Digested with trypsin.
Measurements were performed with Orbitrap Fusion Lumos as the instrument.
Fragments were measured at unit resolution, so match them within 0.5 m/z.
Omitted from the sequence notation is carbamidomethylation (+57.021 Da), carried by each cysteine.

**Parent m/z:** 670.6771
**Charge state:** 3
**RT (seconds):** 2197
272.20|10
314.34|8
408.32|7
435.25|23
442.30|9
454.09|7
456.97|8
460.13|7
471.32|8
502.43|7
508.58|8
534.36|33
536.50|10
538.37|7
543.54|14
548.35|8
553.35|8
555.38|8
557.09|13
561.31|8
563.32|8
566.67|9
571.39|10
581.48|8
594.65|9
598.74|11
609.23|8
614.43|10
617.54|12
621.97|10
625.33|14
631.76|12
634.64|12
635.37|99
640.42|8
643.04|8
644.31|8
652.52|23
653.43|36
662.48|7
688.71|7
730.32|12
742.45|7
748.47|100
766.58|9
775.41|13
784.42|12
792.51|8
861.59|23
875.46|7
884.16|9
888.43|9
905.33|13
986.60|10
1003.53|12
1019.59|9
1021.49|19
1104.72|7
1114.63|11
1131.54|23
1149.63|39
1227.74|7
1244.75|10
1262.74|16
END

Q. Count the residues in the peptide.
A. It contains 17 residues.

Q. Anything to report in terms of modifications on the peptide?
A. None to report.

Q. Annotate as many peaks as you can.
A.
| m/z | ion |
|---|---|
| 272.20 | y2 |
| 408.32 | b3 |
| 435.25 | y3 |
| 502.43 | b9-18^2 |
| 534.36 | y4 |
| 631.76 | b11^2 |
| 635.37 | y5 |
| 748.47 | y6 |
| 766.58 | y13^2 |
| 775.41 | b7-18 |
| 861.59 | y7 |
| 888.43 | b8-18 |
| 1003.53 | b9-18 |
| 1021.49 | b9 |
| 1104.72 | y9 |
| 1131.54 | b10-18 |
| 1149.63 | b10 |
| 1262.74 | b11 |

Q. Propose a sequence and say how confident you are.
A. EDYAGKELDQILTVYPR
Reliability: 99%

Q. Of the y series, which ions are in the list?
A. y2, y3, y4, y5, y6, y7, y9 and y13.

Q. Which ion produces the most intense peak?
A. m/z 748.47 is assigned as y6, that is, the last 6 residues (LTVYPR), charge 1+.